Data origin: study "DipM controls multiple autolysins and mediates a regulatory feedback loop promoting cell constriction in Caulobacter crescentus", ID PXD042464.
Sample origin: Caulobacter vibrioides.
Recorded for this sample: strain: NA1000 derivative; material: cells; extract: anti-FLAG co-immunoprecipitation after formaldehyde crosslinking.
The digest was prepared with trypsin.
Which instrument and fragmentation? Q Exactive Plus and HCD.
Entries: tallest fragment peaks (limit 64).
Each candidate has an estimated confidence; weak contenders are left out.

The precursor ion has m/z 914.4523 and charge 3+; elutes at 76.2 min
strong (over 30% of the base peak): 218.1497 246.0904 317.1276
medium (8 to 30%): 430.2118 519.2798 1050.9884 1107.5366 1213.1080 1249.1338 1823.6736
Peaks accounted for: 218.1497: y2, 246.0904: b2, 317.1276: b3, 430.2118: b4, 519.2798: y5, 1213.1080: y22^2
Match: NMALVLEAVASNERDFAEYVSVDAK (low)